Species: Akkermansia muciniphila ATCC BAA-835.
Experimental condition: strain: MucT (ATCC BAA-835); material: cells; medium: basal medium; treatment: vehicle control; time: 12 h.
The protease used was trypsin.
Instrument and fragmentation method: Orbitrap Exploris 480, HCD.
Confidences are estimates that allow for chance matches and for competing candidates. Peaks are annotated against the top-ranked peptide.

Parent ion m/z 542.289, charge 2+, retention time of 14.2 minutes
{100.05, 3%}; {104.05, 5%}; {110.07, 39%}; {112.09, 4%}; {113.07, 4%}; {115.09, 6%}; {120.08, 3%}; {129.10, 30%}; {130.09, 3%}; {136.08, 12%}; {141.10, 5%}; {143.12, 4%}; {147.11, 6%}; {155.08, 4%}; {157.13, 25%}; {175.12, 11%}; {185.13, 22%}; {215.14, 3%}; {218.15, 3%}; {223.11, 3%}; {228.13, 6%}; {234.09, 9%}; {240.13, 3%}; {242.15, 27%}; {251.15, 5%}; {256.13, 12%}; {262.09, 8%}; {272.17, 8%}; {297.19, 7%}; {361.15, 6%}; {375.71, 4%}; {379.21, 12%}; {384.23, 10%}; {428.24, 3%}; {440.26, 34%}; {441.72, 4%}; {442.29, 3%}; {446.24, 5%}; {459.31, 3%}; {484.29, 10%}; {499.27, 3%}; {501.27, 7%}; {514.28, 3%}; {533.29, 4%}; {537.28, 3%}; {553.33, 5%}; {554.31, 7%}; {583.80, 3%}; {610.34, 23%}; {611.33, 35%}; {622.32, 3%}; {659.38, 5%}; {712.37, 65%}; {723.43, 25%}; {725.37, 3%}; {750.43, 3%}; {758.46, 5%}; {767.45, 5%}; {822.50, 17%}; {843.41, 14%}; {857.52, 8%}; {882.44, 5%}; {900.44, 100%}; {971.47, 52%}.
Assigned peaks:
| m/z | ion |
|---|---|
| 175.12 | y1 +R |
| 553.33 | y4 +HIQ |
| 610.34 | y5 +G |
| 723.43 | y6 +L |
| 822.50 | y7 +V |
| 262.09 | b2 +SC[Propionamide] |
| 361.15 | b3 +V |
| 234.09 | a2 |
| 533.29 | precursor-H2O(2+) |
| 110.07 | imm(H) |
| 112.09 | imm(R-NH3) |
Peptide matches:
1. SC[Propionamide]VLGHIQR 0.55